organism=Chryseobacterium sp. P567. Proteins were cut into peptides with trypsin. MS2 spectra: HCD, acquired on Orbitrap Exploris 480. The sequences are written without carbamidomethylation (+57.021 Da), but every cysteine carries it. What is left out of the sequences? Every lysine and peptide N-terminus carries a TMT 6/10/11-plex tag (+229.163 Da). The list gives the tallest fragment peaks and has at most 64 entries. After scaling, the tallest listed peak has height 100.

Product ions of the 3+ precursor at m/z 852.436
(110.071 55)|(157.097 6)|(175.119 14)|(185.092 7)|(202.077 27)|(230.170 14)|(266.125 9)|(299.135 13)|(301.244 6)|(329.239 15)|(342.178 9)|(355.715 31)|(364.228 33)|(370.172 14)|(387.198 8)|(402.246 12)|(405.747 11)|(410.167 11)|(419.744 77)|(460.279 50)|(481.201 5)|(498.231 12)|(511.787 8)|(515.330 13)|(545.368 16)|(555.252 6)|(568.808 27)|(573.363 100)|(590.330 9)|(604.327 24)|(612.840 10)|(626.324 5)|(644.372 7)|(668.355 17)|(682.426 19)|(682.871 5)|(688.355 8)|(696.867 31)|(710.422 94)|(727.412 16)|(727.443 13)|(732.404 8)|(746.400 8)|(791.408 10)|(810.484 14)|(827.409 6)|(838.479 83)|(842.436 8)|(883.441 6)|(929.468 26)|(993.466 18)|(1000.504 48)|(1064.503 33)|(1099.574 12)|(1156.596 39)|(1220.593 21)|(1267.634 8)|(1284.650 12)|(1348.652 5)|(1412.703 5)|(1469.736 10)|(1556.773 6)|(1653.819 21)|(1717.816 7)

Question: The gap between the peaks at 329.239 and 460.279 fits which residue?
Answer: The distance between the peaks is 131.040, which fits the residue mass of methionine (M), 131.040.

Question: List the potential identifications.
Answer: VMIHQPSGGAQGVASDM[+15.9949]EINLR - confident, 99%

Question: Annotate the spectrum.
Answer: 110.071: H immonium, 157.097: internal GV, 175.119: y1, 185.092: internal PS, 230.170: cleaved tag, 266.125: internal HQ, 299.135: internal PSGG, 301.244: a1, 329.239: b1, 355.715: b4²⁺, 370.172: internal QPSG, 387.198: y6-H2O²⁺, 402.246: y3, 419.744: b5²⁺, 460.279: b2, 498.231: internal PSGGAQ, 511.787: b7²⁺, 515.330: y4, 545.368: a3, 568.808: b9²⁺, 573.363: b3, 604.327: b10²⁺, 644.372: y5, 668.355: b11²⁺, 682.426: a4, 688.355: b12-NH3²⁺, 696.867: b12²⁺, 710.422: b4, 727.412: y6-CH4SO, 746.400: b13²⁺, 791.408: y6, 810.484: a5, 838.479: b5, 842.436: y7-CH4SO, 929.468: y8-CH4SO, 993.466: y8, 1000.504: y9-CH4SO, 1064.503: y9, 1099.574: y10-CH4SO, 1156.596: y11-CH4SO, 1220.593: y11, 1284.650: y12-CH4SO, 1348.652: y12, 1469.736: y15-CH4SO, 1556.773: y16-CH4SO, 1653.819: y17-CH4SO, 1717.816: y17